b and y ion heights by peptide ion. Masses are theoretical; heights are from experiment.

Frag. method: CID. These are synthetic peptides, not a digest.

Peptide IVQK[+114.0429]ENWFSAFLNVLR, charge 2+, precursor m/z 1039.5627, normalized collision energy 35
341.218	3	b3
387.271	10	y3
501.314	42	y4
580.298	3	b8(2+)
583.356	10	b4
614.398	48	y5
626.846	1	y10(2+)
712.399	15	b5
748.388	1	y12(2+)
761.467	66	y6
826.442	14	b6
832.504	41	y7
869.457	18	y13(2+)
895.965	3	b14(2+)
919.536	100	y8
933.487	16	y14(2+)
952.507	2	b15(2+)
983.021	40	y15(2+)
1012.521	36	b7
1066.604	88	y9
1159.589	31	b8
1246.621	12	b9
1252.684	46	y10
1317.659	20	b10
1366.727	56	y11
1464.727	15	b11
1495.769	40	y12
1577.811	17	b12
1691.854	5	b13
1737.907	10	y13
1790.922	7	b14
1865.966	2	y14
1904.006	9	b15

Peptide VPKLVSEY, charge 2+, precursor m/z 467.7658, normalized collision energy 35
182.081	18	y1
197.128	4	b2
269.192	3	b5(2+)
311.124	2	y2
325.223	2	b3
377.229	8	b7(2+)
398.156	9	y3
418.232	100	y7(2+)
438.307	5	b4
497.224	1	y4
537.376	20	b5
610.308	3	y5
624.408	7	b6
738.403	16	y6
753.451	34	b7
835.456	27	y7

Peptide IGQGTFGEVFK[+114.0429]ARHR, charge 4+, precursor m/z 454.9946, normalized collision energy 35
171.113	6	b2
175.119	2	y1
261.156	2	y5(3+)
270.162	3	y4(2+)
299.171	6	b3
310.179	8	y6(3+)
312.178	1	y2
343.202	26	y7(3+)
356.193	2	b4
391.231	15	y5(2+)
405.223	52	y9(3+)
464.765	89	y6(2+)
487.928	3	y11(3+)
502.600	2	b13(3+)
506.936	33	y12(3+)
514.299	75	y7(2+)
539.316	2	y4
548.286	5	b14(3+)
549.622	38	y13(3+)
568.629	100	y14(3+)
578.820	47	y8(2+)
604.309	7	b6
607.331	72	y9(2+)
661.330	2	b7
680.865	22	y10(2+)
731.389	2	y11(2+)
759.900	21	y12(2+)
790.373	14	b8
889.441	1	b9

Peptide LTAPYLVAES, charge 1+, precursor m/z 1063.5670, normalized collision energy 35
518.282	5	y5
546.292	6	b5
659.376	11	b6
758.445	40	b7
778.398	63	y7
829.482	22	b8
849.435	23	y8
958.524	100	b9

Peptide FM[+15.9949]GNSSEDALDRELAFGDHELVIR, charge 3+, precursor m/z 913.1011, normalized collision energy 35
288.203	1	y2
295.111	2	b2
383.732	2	y6(2+)
387.271	2	y3
441.246	1	y7(2+)
466.175	1	b4
469.756	3	y8(2+)
500.355	4	y4
543.291	6	y9(2+)
553.208	1	b5
578.809	3	y10(2+)
629.398	4	y5
635.351	2	y11(2+)
640.240	2	b6
670.283	2	b12(2+)
699.872	1	y12(2+)
734.804	2	b13(2+)
766.457	17	y6
769.282	5	b7
777.923	12	y13(2+)
791.346	4	b14(2+)
826.865	4	b15(2+)
835.436	7	y14(2+)
881.484	41	y7
884.309	8	b8
891.979	100	y15(2+)
900.399	4	b16(2+)
927.497	21	y16(2+)
928.910	4	b17(2+)
938.505	15	y8
985.010	7	y17(2+)
986.423	4	b18(2+)
1049.532	6	y18(2+)
1054.953	6	b19(2+)
1068.430	4	b10
1085.574	12	y9
1093.048	20	y19(2+)
1119.474	4	b20(2+)
1136.564	14	y20(2+)
1156.611	10	y10
1183.457	4	b11
1193.585	8	y21(2+)
1222.096	61	y22(2+)
1225.550	3	b22(2+)
1269.695	2	y11
1282.092	6	b23(2+)
1295.614	6	y23(2+)
1339.558	2	b12
1398.738	2	y12
1468.601	3	b13
1581.685	2	b14
1652.722	2	b15

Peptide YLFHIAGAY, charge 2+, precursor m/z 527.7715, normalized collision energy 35
182.081	44	y1
253.118	10	y2
277.155	16	b2
310.140	12	y3
373.205	1	b6(2+)
381.177	11	y4
424.223	7	b3
437.235	15	b8(2+)
494.261	5	y5
561.282	5	b4
631.320	6	y6
674.366	16	b5
745.403	41	b6
778.388	63	y7
802.425	19	b7
873.462	100	b8
891.472	4	y8

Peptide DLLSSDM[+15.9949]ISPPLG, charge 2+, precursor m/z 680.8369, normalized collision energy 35
229.118	6	b2
286.176	11	y3
342.202	14	b3
383.229	99	y4
429.234	5	b4
470.261	42	y5
516.266	3	b5
583.345	6	y6
631.293	11	b6
730.380	5	y7
778.329	6	b7
845.407	5	y8
891.413	49	b8
932.439	9	y9
978.445	100	b9
1019.471	43	y10
1075.498	3	b10
1132.555	1	y11
1172.550	3	b11

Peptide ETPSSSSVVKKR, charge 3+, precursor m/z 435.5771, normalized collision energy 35
231.098	1	b2
358.742	100	y6(2+)
402.259	4	y7(2+)
415.182	2	b4
445.775	5	y8(2+)
489.291	7	y9(2+)
537.817	16	y10(2+)

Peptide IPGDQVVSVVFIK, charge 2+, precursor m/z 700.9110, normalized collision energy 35
260.197	2	y2
383.193	3	b4
407.265	5	y3
506.334	4	y4
511.251	1	b5
605.402	2	y5
610.320	3	b6
644.369	100	y12(2+)
692.434	11	y6
791.503	14	y7
890.571	7	y8
895.488	3	b9
994.557	5	b10
1018.630	6	y9
1133.656	2	y10
1141.625	5	b11
1190.678	8	y11
1254.709	1	b12
1287.731	2	y12

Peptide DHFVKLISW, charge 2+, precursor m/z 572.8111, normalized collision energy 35
205.097	17	y1
253.093	68	b2
292.129	58	y2
314.166	2	b5(2+)
400.162	50	b3
405.213	6	y3
427.250	6	b7(2+)
470.766	10	b8(2+)
499.230	32	b4
515.298	36	y8(2+)
518.297	4	y4
627.325	6	b5
646.392	26	y5
740.409	16	b6
745.461	56	y6
853.493	74	b7
892.529	100	y7
940.525	28	b8

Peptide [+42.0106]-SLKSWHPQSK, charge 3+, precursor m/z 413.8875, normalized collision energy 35
147.113	3	y1
230.132	28	y4(2+)
234.145	4	y2
243.134	1	b2
298.661	4	y5(2+)
362.203	3	y3
371.229	29	b3
391.701	68	y6(2+)
435.217	19	y7(2+)
439.730	2	b7(2+)
458.261	3	b4
459.256	100	y4
499.264	32	y8(2+)
503.759	6	b8(2+)
547.275	6	b9(2+)
555.806	39	y9(2+)
596.315	3	y5
644.340	2	b5
781.399	13	b6
782.394	7	y6
869.426	2	y7

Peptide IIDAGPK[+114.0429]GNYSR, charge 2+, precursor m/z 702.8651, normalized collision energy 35
227.175	5	b2
262.151	4	y2
342.202	15	b3
413.239	6	b4
425.214	9	y3
468.238	40	y7(2+)
470.261	7	b5
496.749	43	y8(2+)
532.268	57	y9(2+)
539.257	7	y4
572.293	4	b10(2+)
589.781	100	y10(2+)
596.279	48	y5
646.323	32	y11(2+)
809.452	14	b7
838.417	3	y6
866.473	2	b8
935.469	49	y7
980.516	4	b9
992.491	62	y8
1063.528	20	y9
1143.579	4	b10
1178.555	31	y10
1230.611	3	b11

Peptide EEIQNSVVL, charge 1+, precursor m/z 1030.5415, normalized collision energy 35
330.239	1	y3
372.177	4	b3
500.235	4	b4
531.314	5	y5
614.278	10	b5
659.372	18	y6
701.310	12	b6
772.456	18	y7
800.378	100	b7
899.447	86	b8
901.499	2	y8

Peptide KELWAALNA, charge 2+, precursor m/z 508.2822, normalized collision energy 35
159.095	3	imm(W)
204.098	35	y2
258.145	3	b2
317.182	23	y3
350.195	2	b6(2+)
371.229	29	b3
388.219	25	y4
406.737	23	b7(2+)
459.256	28	y5
463.758	100	b8(2+)
557.308	48	b4
628.345	51	b5
645.336	18	y6
699.382	61	b6
758.420	4	y7
812.466	86	b7
926.509	6	b8